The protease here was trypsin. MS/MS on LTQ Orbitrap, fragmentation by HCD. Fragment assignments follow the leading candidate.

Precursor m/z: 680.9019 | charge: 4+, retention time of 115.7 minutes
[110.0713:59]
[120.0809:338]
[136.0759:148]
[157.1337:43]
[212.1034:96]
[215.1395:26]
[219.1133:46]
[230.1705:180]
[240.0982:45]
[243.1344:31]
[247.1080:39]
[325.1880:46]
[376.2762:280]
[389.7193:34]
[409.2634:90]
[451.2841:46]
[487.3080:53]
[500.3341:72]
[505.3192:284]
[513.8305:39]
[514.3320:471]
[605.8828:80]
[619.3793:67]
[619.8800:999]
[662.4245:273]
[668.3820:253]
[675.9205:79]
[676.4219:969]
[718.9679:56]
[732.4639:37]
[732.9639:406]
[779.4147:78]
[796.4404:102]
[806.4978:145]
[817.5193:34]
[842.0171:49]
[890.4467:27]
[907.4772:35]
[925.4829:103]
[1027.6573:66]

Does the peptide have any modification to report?
Yes, record a TMT 6/10/11-plex tag on the N-terminus, a TMT 6/10/11-plex tag on K3 and a TMT 6/10/11-plex tag on K17.

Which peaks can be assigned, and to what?
mz,ion
376.2762,y1 +K(tmt)
505.3192,y2 +E
668.3820,y3 +Y
796.4404,y4 +Q
925.4829,y5 +E
817.5193,b3 +(tmt)-ETK(tmt)
409.2634,b3 2+
1027.6573,b5 +PI
514.3320,b5 2+
619.8800,b7 2+ +PN
676.4219,b8 2+ +L
732.9639,b9 2+ +I
806.4978,b10 2+ +F
842.0171,b11 2+ +A
487.3080,y2-H2O
779.4147,y4-NH3
389.7193,y4-H2O 2+
907.4772,y5-H2O
212.1034,internal-PN
215.1395,internal-IE-CO
219.1133,internal-FA
243.1344,internal-IE
325.1880,internal-IPN
120.0809,immonium F
136.0759,immonium Y
230.1705,tag ion

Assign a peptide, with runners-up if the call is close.
#1 (tmt)-ETK(tmt)PIPNLIFAIEQYEK(tmt) [0.99]

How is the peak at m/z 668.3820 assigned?
That peak, m/z 668.3820, is y3: the last 3 residues (YEK), charge 1+.

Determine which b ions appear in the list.
b3, b5, b7, b8, b9, b10 and b11.

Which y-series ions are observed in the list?
y1, y2, y3, y4 and y5.